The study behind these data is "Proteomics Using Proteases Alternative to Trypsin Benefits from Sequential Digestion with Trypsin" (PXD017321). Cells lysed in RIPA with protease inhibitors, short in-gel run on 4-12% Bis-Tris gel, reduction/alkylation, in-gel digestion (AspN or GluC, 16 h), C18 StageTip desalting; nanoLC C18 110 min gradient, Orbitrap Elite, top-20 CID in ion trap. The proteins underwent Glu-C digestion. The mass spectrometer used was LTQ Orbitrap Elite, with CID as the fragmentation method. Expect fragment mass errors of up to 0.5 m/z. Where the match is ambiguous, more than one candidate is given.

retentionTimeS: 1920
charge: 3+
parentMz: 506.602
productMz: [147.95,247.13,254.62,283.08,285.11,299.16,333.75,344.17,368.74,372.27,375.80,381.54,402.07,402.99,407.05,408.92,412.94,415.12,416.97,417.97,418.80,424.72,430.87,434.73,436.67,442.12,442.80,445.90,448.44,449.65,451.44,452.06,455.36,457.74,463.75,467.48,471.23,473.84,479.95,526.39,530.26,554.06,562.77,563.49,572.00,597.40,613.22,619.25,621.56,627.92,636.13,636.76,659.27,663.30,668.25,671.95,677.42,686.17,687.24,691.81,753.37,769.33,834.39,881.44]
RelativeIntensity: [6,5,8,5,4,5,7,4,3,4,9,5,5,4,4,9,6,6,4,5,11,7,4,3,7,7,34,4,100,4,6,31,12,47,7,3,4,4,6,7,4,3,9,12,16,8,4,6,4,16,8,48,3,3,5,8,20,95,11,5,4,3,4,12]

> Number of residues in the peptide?
14 residues long.

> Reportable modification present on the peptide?
None.

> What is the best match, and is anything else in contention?
GRLKAASSNKEEVE
P(correct): 99%
Other candidates: n/a

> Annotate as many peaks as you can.
686.17 b13++ | 636.76 b12++ | 457.74 b13+++ | 572.00 b11++ | 455.36 b4 | 562.77 b11-H2O++ | 408.92 y7-H2O++ | 597.40 b6 | 526.39 b5 | 147.95 y1 | 247.13 y2 | 834.39 y7

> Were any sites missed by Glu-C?
Number missed: 2, directly after E11 and E12.

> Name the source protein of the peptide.
Dihydrofolate reductase (dfr1, P36591), residues 426 to 439.

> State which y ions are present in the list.
y1, y2 and y7.